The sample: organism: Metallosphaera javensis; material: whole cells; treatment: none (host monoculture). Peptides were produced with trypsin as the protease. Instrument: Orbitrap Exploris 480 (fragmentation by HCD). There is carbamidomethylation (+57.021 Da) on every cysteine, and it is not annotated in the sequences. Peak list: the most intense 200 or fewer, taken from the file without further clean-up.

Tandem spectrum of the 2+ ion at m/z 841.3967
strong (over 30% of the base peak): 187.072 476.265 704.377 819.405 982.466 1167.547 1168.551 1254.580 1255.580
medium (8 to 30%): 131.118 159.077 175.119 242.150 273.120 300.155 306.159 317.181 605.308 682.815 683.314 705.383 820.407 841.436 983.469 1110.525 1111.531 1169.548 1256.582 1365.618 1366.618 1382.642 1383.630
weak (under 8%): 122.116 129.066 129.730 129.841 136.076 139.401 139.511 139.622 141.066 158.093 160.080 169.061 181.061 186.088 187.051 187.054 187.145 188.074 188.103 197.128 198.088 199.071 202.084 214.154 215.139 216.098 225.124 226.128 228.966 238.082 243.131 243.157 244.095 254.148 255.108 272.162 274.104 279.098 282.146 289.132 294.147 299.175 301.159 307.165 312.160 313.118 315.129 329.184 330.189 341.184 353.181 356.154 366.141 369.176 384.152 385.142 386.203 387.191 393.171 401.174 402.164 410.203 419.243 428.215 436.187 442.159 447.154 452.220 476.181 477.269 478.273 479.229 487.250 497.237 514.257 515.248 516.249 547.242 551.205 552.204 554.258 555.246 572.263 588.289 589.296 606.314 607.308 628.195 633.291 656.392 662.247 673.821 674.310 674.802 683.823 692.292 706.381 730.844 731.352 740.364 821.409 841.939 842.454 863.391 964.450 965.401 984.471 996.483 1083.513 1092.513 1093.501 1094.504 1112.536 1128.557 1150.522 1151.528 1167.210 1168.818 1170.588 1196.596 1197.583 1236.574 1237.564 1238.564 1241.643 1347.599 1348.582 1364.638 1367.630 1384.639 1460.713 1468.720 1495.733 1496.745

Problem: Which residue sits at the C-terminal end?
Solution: It is arginine (R).

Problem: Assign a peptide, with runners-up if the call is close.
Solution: GELQSGQYDVQ[Deamidated]GLMR (confidence 99%)

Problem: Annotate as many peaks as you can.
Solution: 136.08 immonium Y; 158.09 y(1)-NH3; 159.08 a(2); 160.08 a(2) 13C; 169.06 b(2)-H2O; 175.12 y(1); 186.09 internal-GQ; 187.07 b(2); 188.07 b(2) 13C; 188.10 internal-QS-CO; 198.09 internal-QS-H2O; 214.15 internal-LQ-CO; 216.10 internal-QS; 242.15 internal-LQ; 255.11 internal-QSG-H2O; 272.16 a(3); 273.12 internal-QSG; 279.10 internal-YD; 282.15 b(3)-H2O; 289.13 y(2)-NH3; 300.16 b(3); 301.16 b(3) 13C; 306.16 y(2); 307.17 y(2) 13C; 329.18 internal-LQS; 330.19 internal-LQS 13C; 386.20 internal-LQSG; 410.20 y(7)^2; 419.24 y(3); 428.22 b(4); 476.27 y(4); 477.27 y(4) 13C; 478.27 y(4) 13C2; 487.25 a(5); 497.24 b(5)-H2O; 515.25 b(5); 516.25 b(5) 13C; 554.26 b(6)-H2O; 555.25 b(6)-NH3; 572.26 b(6); 605.31 y(5); 606.31 y(5) 13C; 682.82 y(12)-H2O^2; 683.31 y(12)-NH3^2; 704.38 y(6); 705.38 y(6) 13C; 706.38 y(6) 13C2; 819.41 y(7); 820.41 y(7) 13C; 821.41 y(7) 13C2; 863.39 b(8); 964.45 y(8)-H2O; 982.47 y(8); 983.47 y(8) 13C; 984.47 y(8) 13C2; 1092.51 y(9)-H2O; 1093.50 y(9)-NH3; 1094.50 y(9)-NH3 13C; 1110.53 y(9); 1111.53 y(9) 13C; 1112.54 y(9) 13C2; 1150.52 y(10)-NH3; 1151.53 y(10)-NH3 13C; 1167.55 y(10); 1168.55 y(10) 13C; 1169.55 y(10) 13C2; 1236.57 y(11)-H2O; 1237.56 y(11)-NH3; 1238.56 y(11)-NH3 13C; 1254.58 y(11); 1255.58 y(11) 13C; 1256.58 y(11) 13C2; 1364.64 y(12)-H2O; 1365.62 y(12)-NH3; 1366.62 y(12)-NH3 13C; 1367.63 y(12)-NH3 13C2; 1382.64 y(12); 1495.73 y(13); 1496.75 y(13) 13C

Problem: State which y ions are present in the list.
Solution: y1, y2, y3, y4, y5, y6, y7, y8, y9, y10, y11, y12 and y13.

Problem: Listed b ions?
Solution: b2, b3, b4, b5, b6 and b8.

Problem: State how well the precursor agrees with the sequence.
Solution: Calculated m/z 841.3961 implies an error of +0.7 ppm.